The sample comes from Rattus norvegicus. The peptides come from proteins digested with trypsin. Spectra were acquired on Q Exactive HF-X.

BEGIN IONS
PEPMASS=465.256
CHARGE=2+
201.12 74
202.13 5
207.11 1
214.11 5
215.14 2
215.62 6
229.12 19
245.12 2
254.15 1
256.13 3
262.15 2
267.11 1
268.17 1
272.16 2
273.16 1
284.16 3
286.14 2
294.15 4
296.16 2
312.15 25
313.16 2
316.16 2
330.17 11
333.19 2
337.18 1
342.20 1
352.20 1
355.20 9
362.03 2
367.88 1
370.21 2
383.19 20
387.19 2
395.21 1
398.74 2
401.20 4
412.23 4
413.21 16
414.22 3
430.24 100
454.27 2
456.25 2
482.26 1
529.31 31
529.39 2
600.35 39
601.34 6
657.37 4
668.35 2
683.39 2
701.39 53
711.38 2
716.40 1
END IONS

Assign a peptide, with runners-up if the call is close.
{"DLTAVPASR": "99%"}

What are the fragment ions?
{"430.24": "y4", "201.12": "a2", "701.39": "y7", "600.35": "y6", "529.31": "y5", "312.15": "b3-H2O", "383.19": "b4-H2O", "229.12": "b2", "413.21": "y4-NH3", "330.17": "b3", "215.62": "y4(2+)", "401.20": "b4", "412.23": "y4-H2O", "256.13": "internal-PAS", "333.19": "y3", "668.35": "b7", "262.15": "y2", "272.16": "internal-TAV", "398.74": "y8-H2O(2+)", "683.39": "y7-H2O", "245.12": "y2-NH3", "456.25": "precursor-H2O(2+)", "316.16": "y3-NH3", "215.14": "internal-LT", "482.26": "b5-H2O", "254.15": "internal-TAV-H2O", "342.20": "y7-H2O(2+)", "207.11": "y4-NH3(2+)"}

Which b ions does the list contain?
b2, b3, b4 and b7.

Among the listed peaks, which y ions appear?
y2, y3, y4, y5, y6 and y7.